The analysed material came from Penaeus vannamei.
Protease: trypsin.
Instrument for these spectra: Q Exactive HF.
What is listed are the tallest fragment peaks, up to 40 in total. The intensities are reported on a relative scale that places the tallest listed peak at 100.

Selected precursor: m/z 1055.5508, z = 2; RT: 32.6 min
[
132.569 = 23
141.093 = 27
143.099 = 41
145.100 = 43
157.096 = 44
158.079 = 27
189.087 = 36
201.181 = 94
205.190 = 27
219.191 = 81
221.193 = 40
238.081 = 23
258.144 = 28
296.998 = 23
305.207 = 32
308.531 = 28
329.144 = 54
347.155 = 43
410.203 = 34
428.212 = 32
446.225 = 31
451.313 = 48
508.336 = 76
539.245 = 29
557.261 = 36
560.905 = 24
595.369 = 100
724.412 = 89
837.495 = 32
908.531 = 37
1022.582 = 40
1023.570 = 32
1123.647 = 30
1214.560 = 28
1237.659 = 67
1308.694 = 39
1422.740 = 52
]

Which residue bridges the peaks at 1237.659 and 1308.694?
The separation is 71.035, consistent with alanine (A) at residue mass 71.037.

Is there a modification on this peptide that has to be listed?
Yes, it bears an iTRAQ 8-plex tag on K19.

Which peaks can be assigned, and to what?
{"y1+": 451.313, "y2+": 508.336, "y3+": 595.369, "y4+": 724.412, "y5+": 837.495, "y6+": 908.531, "y7+": 1022.582, "y10+": 1237.659, "y11+": 1308.694, "y12+": 1422.740, "b2+": 189.087, "b4+": 347.155, "b5+": 446.225, "b4-H2O+": 329.144, "b5-H2O+": 428.212, "b6-H2O+": 557.261, "internal-GV": 157.096, "internal-TGV": 258.144}

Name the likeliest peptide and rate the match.
TSTGVEINAGGTNALESGK(+304.21)
Match confidence: high
Lower-ranked matches: none

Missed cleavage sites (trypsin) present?
Zero.